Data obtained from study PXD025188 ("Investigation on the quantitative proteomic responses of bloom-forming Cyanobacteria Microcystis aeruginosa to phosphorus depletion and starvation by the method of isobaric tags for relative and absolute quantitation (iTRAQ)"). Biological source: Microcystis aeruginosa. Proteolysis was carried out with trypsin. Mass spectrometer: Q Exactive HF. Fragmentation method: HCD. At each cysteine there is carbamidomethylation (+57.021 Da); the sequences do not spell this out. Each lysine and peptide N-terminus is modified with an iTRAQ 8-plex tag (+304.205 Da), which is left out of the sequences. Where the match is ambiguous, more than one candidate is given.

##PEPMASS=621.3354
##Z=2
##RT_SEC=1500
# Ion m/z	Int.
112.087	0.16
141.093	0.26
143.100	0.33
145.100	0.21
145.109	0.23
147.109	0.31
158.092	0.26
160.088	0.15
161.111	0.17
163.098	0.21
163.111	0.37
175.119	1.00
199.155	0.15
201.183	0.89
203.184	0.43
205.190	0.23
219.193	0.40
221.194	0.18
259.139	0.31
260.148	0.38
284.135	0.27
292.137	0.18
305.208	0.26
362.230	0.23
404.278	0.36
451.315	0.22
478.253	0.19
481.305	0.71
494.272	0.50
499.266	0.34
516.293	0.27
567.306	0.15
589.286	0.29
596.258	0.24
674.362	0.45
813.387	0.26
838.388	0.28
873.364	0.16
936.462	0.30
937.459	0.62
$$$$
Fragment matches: y1 +R (175.119), y4 +FNC (596.258), y6 +LE (838.388), b1 +V (404.278), y1-NH3 (158.092), imm R-NH3 (112.087)
ID: VLEFNCR
ID confidence: 90%
Mods: only the fixed ones | Formula: C47[13C]7H88N15[15N]O15S | Calculated monoisotopic mass: 1240.6541 Da | Explained intensity: 18% | Bonds covered: 3 of 6 | Source protein: Phosphoribosylamine--glycine ligase (purD, B0JGD2) | Position in protein: 279-285 | Organism: Microcystis aeruginosa | Precursor neutral mass: 1240.656 Da | Order taken from the database: L2-E3, F4-C6